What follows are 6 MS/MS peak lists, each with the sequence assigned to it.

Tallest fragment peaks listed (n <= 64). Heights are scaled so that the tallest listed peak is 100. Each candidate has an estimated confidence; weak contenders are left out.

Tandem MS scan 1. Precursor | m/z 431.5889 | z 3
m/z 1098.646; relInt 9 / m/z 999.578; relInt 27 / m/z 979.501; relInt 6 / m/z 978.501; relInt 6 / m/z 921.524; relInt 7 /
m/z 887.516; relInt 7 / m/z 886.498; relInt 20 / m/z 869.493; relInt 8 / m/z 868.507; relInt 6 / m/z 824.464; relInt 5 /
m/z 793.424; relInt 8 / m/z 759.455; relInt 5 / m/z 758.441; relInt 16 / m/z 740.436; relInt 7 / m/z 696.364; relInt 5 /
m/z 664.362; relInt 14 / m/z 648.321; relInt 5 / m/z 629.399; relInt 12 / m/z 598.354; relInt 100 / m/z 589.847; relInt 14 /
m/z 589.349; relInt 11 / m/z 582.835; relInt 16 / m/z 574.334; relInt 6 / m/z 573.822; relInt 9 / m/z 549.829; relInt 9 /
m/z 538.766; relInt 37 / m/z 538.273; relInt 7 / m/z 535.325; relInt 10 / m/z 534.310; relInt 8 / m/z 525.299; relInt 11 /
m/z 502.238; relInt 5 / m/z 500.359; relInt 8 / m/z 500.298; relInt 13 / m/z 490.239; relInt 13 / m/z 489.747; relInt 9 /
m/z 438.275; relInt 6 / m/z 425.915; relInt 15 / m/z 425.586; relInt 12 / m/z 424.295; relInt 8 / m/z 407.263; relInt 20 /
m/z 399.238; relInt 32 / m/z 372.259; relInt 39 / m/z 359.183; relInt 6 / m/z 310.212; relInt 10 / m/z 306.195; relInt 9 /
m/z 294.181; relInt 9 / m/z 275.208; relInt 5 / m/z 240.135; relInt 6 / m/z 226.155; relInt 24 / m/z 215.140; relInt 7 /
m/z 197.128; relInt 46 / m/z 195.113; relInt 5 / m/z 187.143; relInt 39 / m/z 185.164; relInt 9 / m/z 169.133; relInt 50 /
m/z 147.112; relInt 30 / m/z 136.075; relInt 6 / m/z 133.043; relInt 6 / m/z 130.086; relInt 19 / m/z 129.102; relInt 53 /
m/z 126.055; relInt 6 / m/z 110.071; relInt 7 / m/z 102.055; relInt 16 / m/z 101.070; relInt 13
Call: PPVIQEEKPKK
Posterior probability: 99%
Modifications: none
Backbone bonds with an ion: 10 of 10
Interpreted peaks: 101.07 Q immonium, 102.06 E immonium, 129.10 y1-H2O, 130.09 y1-NH3, 147.11 y1, 169.13 PV-CO internal, 195.11 b2, 197.13 PV internal, 226.16 KP internal, 275.21 y2, 294.18 b3, 306.20 y5-H2O(2+), 310.21 PVI internal, 372.26 y3, 399.24 y10(3+), 407.26 b4, 425.59 prec-H2O(3+), 425.92 prec-NH3(3+), 500.30 y8(2+), 500.36 y4, 535.33 b5, 549.83 y9(2+), 573.82 b10(2+), 589.35 y10-H2O(2+), 589.85 y10-NH3(2+), 598.35 y10(2+), 629.40 y5, 664.36 b6, 740.44 y6-H2O, 758.44 y6, 793.42 b7, 886.50 y7, 999.58 y8, 1098.65 y9

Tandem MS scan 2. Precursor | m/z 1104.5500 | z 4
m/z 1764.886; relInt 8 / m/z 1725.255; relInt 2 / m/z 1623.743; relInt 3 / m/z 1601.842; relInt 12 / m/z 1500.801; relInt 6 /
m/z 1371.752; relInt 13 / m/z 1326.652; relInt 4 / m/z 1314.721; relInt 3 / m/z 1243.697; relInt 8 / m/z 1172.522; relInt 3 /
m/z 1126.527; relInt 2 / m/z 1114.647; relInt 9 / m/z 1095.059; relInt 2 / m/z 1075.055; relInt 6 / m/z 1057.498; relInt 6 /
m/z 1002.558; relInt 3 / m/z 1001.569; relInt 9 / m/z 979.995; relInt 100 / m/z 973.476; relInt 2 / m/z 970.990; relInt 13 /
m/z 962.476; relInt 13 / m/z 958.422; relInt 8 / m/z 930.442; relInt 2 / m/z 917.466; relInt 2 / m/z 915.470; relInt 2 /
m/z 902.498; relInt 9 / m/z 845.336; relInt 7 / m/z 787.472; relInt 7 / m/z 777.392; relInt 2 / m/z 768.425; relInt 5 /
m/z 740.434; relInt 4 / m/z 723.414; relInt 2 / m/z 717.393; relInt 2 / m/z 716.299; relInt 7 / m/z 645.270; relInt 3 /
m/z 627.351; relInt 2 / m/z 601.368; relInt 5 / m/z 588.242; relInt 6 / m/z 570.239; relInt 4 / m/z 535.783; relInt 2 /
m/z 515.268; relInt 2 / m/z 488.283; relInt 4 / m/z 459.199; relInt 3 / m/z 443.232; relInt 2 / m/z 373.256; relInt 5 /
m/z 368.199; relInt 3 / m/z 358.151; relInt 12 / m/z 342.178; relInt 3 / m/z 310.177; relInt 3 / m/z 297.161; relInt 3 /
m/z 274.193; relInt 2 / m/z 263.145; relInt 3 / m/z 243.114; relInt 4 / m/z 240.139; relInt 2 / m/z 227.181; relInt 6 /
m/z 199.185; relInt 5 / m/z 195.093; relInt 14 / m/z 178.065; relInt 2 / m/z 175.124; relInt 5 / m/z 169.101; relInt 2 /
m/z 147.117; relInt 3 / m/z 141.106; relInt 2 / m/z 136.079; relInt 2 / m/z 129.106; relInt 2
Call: (ac)-GHLFRPDNFIFGQSGAGNNWAKGHYTEGAELVDSVLDVVR
Posterior probability: 90%
Modifications: acetylation on the N-terminus
Backbone bonds with an ion: 16 of 39
Interpreted peaks: 274.19 y2, 358.15 GHY internal, 373.26 y3, 443.23 y8-NH3(2+), 459.20 GHYT internal, 488.28 y4, 601.37 y5, 777.39 b13-H2O(2+), 787.47 y7, 902.50 y8, 970.99 y18-H2O(2+), 980.00 y18(2+), 1001.57 y9, 1114.65 y10, 1126.53 b9, 1243.70 y11, 1314.72 y12, 1371.75 y13, 1500.80 y14, 1601.84 y15, 1764.89 y16

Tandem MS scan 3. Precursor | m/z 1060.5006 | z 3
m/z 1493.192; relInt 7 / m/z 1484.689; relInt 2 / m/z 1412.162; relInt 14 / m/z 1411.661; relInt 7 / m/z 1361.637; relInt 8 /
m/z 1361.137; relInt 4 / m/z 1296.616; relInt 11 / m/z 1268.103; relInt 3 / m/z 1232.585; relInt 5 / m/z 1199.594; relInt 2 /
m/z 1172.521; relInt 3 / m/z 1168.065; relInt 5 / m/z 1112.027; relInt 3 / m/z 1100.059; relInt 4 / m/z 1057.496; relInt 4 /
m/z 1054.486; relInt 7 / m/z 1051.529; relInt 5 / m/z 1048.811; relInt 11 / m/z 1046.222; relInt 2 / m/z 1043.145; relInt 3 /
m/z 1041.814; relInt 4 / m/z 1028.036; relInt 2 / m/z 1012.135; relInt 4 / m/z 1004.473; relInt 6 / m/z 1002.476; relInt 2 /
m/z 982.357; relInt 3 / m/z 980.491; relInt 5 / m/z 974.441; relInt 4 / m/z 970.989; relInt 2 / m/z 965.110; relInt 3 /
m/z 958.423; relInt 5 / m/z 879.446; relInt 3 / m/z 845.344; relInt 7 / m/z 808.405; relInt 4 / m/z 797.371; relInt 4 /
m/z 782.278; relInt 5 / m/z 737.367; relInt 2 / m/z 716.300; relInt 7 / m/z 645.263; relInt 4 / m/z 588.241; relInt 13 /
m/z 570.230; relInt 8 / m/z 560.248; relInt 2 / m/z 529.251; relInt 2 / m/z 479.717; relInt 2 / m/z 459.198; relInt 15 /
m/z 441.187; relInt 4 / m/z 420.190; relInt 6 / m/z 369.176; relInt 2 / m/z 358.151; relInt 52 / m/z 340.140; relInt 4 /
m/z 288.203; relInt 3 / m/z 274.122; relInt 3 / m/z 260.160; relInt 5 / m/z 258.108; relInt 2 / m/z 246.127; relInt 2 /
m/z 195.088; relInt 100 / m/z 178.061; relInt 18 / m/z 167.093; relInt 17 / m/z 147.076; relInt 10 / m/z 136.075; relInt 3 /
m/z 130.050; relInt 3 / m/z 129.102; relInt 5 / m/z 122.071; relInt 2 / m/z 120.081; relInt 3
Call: GHYTEGAELVDSVLDVVRKEAESC(cam)DC(cam)LQ
Posterior probability: 99%
Modifications: carbamidomethylation on C24 and carbamidomethylation on C26
Backbone bonds with an ion: 17 of 27
Interpreted peaks: 130.05 y1-NH3, 136.08 Y immonium, 147.08 y1, 167.09 a2, 195.09 b2, 246.13 C(cam)L-CO internal, 258.11 EGA internal, 260.16 y2, 274.12 C(cam)L internal, 340.14 b3-H2O, 358.15 b3, 420.19 y3, 441.19 b4-H2O, 459.20 b4, 479.72 b9(2+), 529.25 b10(2+), 560.25 a5, 570.23 b5-H2O, 588.24 b5, 645.26 b6, 716.30 b7, 782.28 y6, 797.37 y13(2+), 845.34 b8, 958.42 b9, 970.99 b18(2+), 982.36 y8, 1004.47 y17(2+), 1054.49 prec-H2O(3+), 1057.50 b10, 1168.07 y20(2+), 1172.52 b11, 1199.59 b22(2+), 1232.59 y21(2+), 1268.10 y22(2+), 1296.62 y23(2+), 1361.14 y24(2+), 1361.64 y24(2+) 13C, 1411.66 y25(2+), 1412.16 y25(2+) 13C, 1484.69 y26-NH3(2+), 1493.19 y26(2+)

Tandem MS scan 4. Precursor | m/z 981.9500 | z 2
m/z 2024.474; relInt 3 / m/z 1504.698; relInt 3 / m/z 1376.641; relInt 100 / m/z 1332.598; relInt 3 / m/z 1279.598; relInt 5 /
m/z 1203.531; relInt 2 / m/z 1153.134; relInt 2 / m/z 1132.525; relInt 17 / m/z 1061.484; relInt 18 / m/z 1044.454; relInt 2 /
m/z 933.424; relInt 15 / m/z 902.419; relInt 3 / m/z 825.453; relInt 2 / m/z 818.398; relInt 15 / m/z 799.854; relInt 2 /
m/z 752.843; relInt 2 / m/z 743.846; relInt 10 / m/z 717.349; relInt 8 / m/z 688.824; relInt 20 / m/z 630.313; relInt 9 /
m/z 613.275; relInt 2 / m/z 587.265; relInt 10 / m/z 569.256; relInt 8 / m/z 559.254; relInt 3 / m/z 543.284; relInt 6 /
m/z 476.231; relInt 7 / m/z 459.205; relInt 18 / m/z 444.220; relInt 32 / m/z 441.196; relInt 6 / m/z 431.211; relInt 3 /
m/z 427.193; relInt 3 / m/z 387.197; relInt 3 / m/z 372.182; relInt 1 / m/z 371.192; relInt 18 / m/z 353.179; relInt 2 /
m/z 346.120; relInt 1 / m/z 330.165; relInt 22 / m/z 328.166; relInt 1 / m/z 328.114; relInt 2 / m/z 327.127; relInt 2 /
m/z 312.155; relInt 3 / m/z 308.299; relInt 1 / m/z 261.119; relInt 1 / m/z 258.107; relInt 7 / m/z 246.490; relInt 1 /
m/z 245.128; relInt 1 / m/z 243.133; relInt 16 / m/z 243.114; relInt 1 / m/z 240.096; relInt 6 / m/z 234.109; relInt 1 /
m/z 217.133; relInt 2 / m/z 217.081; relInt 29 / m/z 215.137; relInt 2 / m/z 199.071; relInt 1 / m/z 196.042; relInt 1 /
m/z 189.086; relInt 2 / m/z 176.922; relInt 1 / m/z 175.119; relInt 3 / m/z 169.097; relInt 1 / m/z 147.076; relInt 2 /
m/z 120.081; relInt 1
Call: SELEQPFAQDTSSVGPDR
Posterior probability: 90%
Modifications: none
Backbone bonds with an ion: 15 of 17
Interpreted peaks: 120.08 F immonium, 175.12 y1, 189.09 a2, 199.07 b2-H2O, 215.14 EL-CO internal, 217.08 b2, 217.13 PF-CO internal, 240.10 EQ-H2O internal, 243.13 EL internal, 245.13 PF internal, 258.11 EQ internal, 312.16 b3-H2O, 330.17 b3, 353.18 LEQ-H2O internal, 371.19 LEQ internal, 387.20 y3, 427.19 y4-NH3, 431.21 a4, 441.20 b4-H2O, 444.22 y4, 459.21 b4, 543.28 y5, 559.25 PFAQD internal, 569.26 b5-H2O, 587.27 b5, 630.31 y6, 688.82 y13(2+), 717.35 y7, 743.85 y14-H2O(2+), 818.40 y8, 902.42 b8, 933.42 y9, 1044.45 y10-NH3, 1061.48 y10, 1132.53 y11, 1279.60 y12, 1376.64 y13, 1504.70 y14

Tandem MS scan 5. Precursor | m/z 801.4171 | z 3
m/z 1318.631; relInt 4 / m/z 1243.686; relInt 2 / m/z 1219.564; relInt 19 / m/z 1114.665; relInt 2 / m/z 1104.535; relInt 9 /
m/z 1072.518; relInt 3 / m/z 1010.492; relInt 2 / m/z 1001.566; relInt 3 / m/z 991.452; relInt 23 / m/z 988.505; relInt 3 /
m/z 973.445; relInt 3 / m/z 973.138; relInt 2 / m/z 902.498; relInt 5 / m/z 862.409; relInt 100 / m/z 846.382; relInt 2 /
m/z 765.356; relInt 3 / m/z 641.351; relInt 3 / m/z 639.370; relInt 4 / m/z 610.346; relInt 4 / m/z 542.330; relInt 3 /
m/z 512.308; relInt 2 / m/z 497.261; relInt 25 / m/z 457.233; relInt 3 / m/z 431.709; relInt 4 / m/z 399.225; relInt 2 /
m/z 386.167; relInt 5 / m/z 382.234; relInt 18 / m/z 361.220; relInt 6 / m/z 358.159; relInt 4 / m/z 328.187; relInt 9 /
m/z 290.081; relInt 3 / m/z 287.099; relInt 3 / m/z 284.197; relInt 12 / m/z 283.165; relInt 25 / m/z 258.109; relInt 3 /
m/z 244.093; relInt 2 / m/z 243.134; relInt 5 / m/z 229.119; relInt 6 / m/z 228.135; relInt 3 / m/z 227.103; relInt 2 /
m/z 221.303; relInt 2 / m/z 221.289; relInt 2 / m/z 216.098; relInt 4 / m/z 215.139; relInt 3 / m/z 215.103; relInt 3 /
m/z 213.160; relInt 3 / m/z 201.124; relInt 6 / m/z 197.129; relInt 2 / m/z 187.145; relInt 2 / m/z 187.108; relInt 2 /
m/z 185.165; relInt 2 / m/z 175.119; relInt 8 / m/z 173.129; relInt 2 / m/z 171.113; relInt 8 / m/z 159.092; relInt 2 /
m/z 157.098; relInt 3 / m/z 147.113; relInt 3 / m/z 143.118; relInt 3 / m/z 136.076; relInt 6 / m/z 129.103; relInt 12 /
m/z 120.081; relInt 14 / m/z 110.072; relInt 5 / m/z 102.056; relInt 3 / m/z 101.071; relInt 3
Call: (carb)-GGKYVPRAVLVDLEPGTMDSVR
Posterior probability: 90%
Modifications: carbamylation on the N-terminus
Backbone bonds with an ion: 8 of 21
Interpreted peaks: 102.06 E immonium, 136.08 Y immonium, 143.12 AV-CO internal, 171.11 AV internal, 175.12 y1, 185.17 VL-CO internal, 187.11 SV internal, 197.13 VP internal, 201.12 DL-CO internal, 213.16 VL internal, 215.10 VD internal, 215.14 LE-CO internal, 227.10 EP internal, 229.12 DL internal, 243.13 LE internal, 284.20 AVL internal, 328.19 LVD internal, 358.16 DLE internal, 361.22 y3, 431.71 y8(2+), 457.23 VDLE internal, 641.35 b12-NH3(2+), 765.36 y7, 862.41 y8, 973.45 y9-H2O, 991.45 y9, 1104.54 y10, 1219.56 y11, 1318.63 y12

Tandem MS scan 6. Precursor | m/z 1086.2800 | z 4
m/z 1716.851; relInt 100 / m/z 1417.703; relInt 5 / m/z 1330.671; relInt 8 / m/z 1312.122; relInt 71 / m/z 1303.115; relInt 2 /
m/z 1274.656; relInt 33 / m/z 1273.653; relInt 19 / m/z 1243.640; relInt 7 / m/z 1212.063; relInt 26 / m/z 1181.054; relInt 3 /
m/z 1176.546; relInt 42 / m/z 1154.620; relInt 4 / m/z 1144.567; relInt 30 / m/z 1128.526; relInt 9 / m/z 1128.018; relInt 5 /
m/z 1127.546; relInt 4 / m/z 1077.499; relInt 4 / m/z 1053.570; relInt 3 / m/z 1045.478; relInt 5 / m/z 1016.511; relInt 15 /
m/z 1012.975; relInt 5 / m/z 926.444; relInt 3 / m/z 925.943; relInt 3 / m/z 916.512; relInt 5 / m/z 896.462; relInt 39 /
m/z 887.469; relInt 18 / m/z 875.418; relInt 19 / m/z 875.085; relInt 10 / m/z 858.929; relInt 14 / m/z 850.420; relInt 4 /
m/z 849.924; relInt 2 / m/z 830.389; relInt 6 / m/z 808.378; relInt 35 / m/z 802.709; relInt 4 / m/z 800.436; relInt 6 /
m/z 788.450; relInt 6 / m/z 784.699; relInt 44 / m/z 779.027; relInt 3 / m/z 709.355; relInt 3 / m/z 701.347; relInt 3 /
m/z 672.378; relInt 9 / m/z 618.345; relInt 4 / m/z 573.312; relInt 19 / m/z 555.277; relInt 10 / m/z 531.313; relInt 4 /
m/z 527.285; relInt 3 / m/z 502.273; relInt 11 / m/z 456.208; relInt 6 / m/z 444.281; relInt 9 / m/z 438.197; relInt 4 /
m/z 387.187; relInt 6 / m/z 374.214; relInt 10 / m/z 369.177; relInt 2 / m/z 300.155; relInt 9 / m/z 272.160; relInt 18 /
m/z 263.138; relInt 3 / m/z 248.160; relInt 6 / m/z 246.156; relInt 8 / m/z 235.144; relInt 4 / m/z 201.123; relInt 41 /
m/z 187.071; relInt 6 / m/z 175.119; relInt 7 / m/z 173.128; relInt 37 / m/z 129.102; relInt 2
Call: SEAEDASLLSFMQGYMKHATKTAKDALSSVQESQVAQQAR
Posterior probability: 90%
Modifications: none
Backbone bonds with an ion: 14 of 39
Interpreted peaks: 175.12 y1, 246.16 y2, 272.16 ASL internal, 300.16 DAL internal, 374.21 y3, 387.19 DASL internal, 502.27 y4, 573.31 y5, 672.38 y6, 709.36 y13(2+), 800.44 y7, 849.92 y16-H2O(2+), 850.42 y16-NH3(2+), 858.93 y16(2+), 887.47 y8, 1016.51 y9, 1127.55 y10-NH3, 1144.57 y10, 1243.64 y11, 1330.67 y12, 1417.70 y13, 1716.85 y16

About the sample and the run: Species of origin: Homo sapiens. Precursor fragmentation: HCD.